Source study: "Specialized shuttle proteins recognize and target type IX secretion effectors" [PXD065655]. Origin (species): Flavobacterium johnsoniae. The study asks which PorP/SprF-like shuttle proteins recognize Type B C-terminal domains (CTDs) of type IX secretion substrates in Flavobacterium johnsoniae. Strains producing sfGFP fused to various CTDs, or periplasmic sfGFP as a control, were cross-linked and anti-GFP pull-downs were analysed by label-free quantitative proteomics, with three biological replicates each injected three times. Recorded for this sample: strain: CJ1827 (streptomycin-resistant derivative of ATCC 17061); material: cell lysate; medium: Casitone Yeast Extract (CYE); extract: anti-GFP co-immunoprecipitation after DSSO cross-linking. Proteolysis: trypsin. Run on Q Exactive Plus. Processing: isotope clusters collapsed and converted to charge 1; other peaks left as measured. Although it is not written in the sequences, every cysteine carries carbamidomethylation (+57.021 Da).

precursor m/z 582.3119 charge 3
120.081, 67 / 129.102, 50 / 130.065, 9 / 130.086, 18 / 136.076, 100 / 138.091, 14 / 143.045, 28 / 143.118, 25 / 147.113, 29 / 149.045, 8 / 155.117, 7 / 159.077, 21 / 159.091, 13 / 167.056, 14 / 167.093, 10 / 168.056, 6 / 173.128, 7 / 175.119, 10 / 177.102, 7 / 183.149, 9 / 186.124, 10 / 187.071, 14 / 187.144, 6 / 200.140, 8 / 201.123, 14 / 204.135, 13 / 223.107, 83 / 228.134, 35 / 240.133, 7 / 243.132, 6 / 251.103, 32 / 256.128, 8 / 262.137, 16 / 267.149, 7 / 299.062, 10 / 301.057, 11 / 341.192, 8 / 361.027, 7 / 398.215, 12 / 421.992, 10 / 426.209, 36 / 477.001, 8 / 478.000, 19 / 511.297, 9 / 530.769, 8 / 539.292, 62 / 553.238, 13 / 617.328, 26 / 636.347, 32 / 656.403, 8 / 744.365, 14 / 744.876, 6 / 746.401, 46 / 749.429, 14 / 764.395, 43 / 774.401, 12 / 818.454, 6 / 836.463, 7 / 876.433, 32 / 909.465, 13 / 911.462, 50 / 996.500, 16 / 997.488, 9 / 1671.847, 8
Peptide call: GRPDIPLSYGDNVTLK
Confidence: probable
PTMs: none | Monoisotopic mass: 1743.9155 Da | Intensity explained: 36% | Backbone bonds with an ion: 7 of 15 | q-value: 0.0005 | Protein match: Glycosyl hydrolases family 28 (SAMN05444388_11298, A0A1M5TZ81) | Protein positions: 369-384
What each peak is:
* 136.076 = imm. Y
* 539.292 = b5
* 129.102 = y1-H2O
* 746.401 = y7
* 426.209 = b4
* 636.347 = b6
* 147.113 = y1
* 130.086 = y1-NH3
* 996.500 = y9
* 749.429 = b7
* 909.465 = y8
* 398.215 = a4
* 511.297 = a5
* 836.463 = b8
* 818.454 = b8-H2O